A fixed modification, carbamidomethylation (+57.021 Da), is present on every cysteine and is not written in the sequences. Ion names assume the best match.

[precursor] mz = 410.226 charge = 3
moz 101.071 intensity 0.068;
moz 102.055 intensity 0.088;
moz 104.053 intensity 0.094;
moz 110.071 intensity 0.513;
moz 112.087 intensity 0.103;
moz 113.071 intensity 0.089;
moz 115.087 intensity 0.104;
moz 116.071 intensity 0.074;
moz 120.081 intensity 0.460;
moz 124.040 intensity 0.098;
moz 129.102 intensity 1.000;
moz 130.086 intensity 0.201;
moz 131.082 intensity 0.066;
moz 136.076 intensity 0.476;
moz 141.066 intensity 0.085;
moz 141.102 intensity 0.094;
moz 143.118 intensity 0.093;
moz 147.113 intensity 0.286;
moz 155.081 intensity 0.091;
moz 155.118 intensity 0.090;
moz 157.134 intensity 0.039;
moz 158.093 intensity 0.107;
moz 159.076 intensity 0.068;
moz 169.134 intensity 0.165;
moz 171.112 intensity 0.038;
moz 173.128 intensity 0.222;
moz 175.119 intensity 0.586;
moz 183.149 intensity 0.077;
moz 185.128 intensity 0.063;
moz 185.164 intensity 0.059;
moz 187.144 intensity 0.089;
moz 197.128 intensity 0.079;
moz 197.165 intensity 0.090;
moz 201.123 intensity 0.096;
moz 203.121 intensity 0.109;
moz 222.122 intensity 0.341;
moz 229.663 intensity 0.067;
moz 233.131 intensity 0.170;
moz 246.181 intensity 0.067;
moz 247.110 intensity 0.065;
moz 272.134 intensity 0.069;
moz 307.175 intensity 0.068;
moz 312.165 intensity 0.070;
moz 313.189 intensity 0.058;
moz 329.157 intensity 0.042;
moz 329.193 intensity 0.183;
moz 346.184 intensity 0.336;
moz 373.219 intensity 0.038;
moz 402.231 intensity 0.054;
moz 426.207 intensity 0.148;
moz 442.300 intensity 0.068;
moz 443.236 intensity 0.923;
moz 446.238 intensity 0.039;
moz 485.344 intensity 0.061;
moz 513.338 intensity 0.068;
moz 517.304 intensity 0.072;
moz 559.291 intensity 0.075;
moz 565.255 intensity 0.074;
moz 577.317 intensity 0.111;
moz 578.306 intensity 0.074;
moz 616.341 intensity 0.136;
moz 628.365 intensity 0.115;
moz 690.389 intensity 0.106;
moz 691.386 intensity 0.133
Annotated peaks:
175.119  y1
346.184  y3
443.236  y4
222.122  y4^2+
442.300  b4
513.338  b5
628.365  b6
158.093  y1-17
272.134  y2-17
329.157  y3-17
426.207  y4-17
485.344  a5
112.087  imm. R-17
Ranked matches:
- KLSIADSAPGNR - 0.99
Molecular formula: C51H89N17O18; Theoretical neutral mass: 1227.6571 Da; Bonds covered: 6 of 11; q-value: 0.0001; Neutral mass: 1227.656 Da; Order taken from the database: K1-I4, S7-A8, G10-N11

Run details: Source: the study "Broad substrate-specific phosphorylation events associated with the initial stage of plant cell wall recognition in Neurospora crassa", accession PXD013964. The material is from Neurospora crassa. The sample: strain: FGSC 2489; genotype: wild type; medium: Vogel's salts, pre-grown on 2% sucrose; treatment: glucomannodextrins; dose: 2 mM; time: 2 minute. Proteins were proteolysed with trypsin. These spectra were measured on Q Exactive.